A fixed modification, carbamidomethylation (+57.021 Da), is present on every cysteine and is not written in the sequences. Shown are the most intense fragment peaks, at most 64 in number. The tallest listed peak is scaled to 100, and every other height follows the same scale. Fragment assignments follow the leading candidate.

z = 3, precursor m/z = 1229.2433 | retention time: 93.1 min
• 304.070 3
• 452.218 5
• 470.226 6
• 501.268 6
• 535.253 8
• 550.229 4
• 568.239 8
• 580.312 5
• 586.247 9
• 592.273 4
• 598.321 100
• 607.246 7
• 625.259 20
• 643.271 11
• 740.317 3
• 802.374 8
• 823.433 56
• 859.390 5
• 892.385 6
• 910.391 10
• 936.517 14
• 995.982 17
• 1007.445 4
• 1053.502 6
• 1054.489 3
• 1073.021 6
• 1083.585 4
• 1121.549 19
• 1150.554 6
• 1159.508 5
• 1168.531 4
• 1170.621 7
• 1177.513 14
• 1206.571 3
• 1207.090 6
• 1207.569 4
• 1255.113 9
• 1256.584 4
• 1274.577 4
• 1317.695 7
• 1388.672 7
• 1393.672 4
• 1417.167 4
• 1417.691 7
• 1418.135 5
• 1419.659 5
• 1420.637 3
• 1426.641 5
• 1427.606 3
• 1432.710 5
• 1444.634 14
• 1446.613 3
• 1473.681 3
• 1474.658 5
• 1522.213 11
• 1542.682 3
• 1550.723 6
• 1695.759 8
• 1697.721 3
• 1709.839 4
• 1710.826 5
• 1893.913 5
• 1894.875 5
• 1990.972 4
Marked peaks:
| m/z | ion |
|---|---|
| 501.268 | y4+ |
| 598.321 | y5+ |
| 823.433 | y7+ |
| 936.517 | y8+ |
| 1083.585 | y9+ |
| 1170.621 | y10+ |
| 1317.695 | y11+ |
| 1432.710 | y12+ |
| 1709.839 | y15+ |
| 1893.913 | y17+ |
| 1990.972 | y18+ |
| 995.982 | y18++ |
| 1073.021 | y20++ |
| 1121.549 | y21++ |
| 1206.571 | y23++ |
| 1255.113 | y24++ |
| 1388.672 | y27++ |
| 1417.167 | y28++ |
| 1473.681 | y29++ |
| 1522.213 | y30++ |
| 1550.723 | y31++ |
| 586.247 | b7+ |
| 643.271 | b8+ |
| 740.317 | b9+ |
| 910.391 | b11+ |
| 1007.445 | b12+ |
| 1177.513 | b14+ |
| 1274.577 | b15+ |
| 1444.634 | b17+ |
| 1695.759 | b20+ |
| 580.312 | y5-H2O+ |
| 568.239 | b7-H2O+ |
| 625.259 | b8-H2O+ |
| 892.385 | b11-H2O+ |
| 1159.508 | b14-H2O+ |
| 1426.641 | b17-H2O+ |
| 452.218 | PPQE internal |
| 535.253 | PP[Oxidation]GPP[Oxidation]G internal |
First choice: TGDSGPAGPP[Oxidation]GPP[Oxidation]GPP[Oxidation]GPPGPPSGGYDFSFLPQPPQEK
Estimated confidence: 70%
Alternative assignments: none found

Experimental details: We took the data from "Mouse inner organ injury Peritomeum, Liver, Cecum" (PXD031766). Taxonomy: Mus musculus. Recorded for this sample: strain: C57BL/6J; genotype: wild type; material: peritoneum; site: original labeled patch; treatment: surface matrix labeling with NHS-biotin and distant injury; time: 24 hours post injury; extract: streptavidin pulldown of biotin-labeled matrix. The digest was prepared with trypsin. The fragmentation method was HCD, and the measurements were made on Q Exactive HF.